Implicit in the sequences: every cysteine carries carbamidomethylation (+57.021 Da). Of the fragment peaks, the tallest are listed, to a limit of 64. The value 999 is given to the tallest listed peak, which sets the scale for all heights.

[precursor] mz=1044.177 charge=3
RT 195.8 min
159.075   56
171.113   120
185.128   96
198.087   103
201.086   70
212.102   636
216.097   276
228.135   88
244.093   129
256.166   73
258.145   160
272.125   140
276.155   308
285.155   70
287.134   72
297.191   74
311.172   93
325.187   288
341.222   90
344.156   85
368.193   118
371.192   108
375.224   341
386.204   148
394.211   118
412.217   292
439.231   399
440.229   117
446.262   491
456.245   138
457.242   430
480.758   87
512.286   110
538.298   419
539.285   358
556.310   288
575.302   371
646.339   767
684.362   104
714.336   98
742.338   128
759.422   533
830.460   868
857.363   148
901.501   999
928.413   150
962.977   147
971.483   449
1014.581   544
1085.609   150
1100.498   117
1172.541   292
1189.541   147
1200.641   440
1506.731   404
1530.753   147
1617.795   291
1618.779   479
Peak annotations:
* 276.155 = y2 +EK
* 375.224 = y3 +V
* 446.262 = y4 +A
* 575.302 = y5 +E
* 646.339 = y6 +A
* 759.422 = y7 +I
* 830.460 = y8 +A
* 901.501 = y9 +A
* 1014.581 = y10 +L
* 1085.609 = y11 +A
* 1200.641 = y12 +D
* 1530.753 = y15 +SNE
* 1617.795 = y16 +S
* 971.483 = y19++ +PNL
* 171.113 = b2 +GL
* 285.155 = b3 +N
* 386.204 = b4 +T
* 457.242 = b5 +A
* 556.310 = b6 +V
* 1189.541 = b13
* 258.145 = y2-H2O
* 962.977 = y19-NH3++
* 368.193 = b4-H2O
* 439.231 = b5-H2O
* 538.298 = b6-H2O
* 539.285 = b6-NH3
* 1100.498 = b12-H2O
* 185.128 = int. AL
* 198.087 = int. NT-H2O
* 201.086 = int. AE
* 212.102 = int. PN
* 216.097 = int. NT
* 228.135 = int. LN
* 244.093 = int. NE
* 256.166 = int. ALA
* 272.125 = int. VGD
* 287.134 = int. NTA
* 325.187 = int. PNL
* 371.192 = int. DALA
* 412.217 = int. PNLS
Possible peptides:
- GLNTAVGDEGGFAPNLSSNEDALAAIAEAVEK (99%)
Molecular formula: C133H212N36O51
Bonds covered: 19 of 31
From protein: Enolase (eno, Q9HXZ5)
Organism: Pseudomonas aeruginosa
Neutral mass: 3129.509 Da

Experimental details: Source species: Pseudomonas aeruginosa PAO1. The sample: material: cells; medium: M9 minimal medium; time: 16 h (mid-log phase). The protein sample was treated with trypsin for digestion. Spectrometer: Q Exactive.